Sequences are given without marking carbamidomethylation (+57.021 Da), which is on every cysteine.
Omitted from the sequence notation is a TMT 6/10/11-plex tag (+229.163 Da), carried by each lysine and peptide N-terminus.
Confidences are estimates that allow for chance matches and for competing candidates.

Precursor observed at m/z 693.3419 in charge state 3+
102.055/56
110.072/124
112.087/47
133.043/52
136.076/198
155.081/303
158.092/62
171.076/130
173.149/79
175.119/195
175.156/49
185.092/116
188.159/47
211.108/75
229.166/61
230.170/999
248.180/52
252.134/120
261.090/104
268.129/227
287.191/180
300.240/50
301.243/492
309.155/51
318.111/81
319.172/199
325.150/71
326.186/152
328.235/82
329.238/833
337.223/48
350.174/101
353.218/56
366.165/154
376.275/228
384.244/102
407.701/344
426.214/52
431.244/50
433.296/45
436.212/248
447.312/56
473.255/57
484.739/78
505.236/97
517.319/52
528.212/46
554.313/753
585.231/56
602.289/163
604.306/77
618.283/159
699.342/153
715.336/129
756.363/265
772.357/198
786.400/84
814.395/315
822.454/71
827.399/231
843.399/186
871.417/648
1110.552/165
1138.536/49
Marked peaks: 175.119: y1 +R | 319.172: y3 +SG | 505.236: y5 +GE | 602.289: y6 +P | 699.342: y7 +P | 350.174: y7^2 | 756.363: y8 +G | 827.399: y9 +A | 1110.552: y12 +P(ox)GL | 604.306: y13^2 +P | 287.191: b1 +G | 384.244: b2 +P | 554.313: b4 +P(ox)G | 814.395: b6 +P(ox)M(ox) | 871.417: b7 +G | 1138.536: b10 +PP(ox)G | 158.092: y1-17 | 786.400: a6 | 252.134: int(GPP) | 268.129: int(PP(ox)G) | 309.155: int(GPPG) | 318.111: int(GP(ox)M(ox)) | 325.150: int(GPP(ox)G) | 528.212: int(PP(ox)GP(ox)M(ox)) | 585.231: int(PP(ox)GP(ox)M(ox)G) | 102.055: imm(E) | 112.087: imm(R-17) | 230.170: intact tag
Possible peptides:
  GPP(ox)GP(ox)M(ox)GPP(ox)GLAGPPGESGR [70%]

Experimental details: Organism of origin: Homo sapiens. Conditions of this sample: run type: fraction series; material: corneal stroma tissue (surgical lenticule); clinical group: myopia; tmt channels: low myopia (3 pools) and high myopia (3 pools); fraction: fraction 5. Proteins were subjected to digestion with trypsin. Peptides were fragmented with HCD and the spectra were recorded on Q Exactive.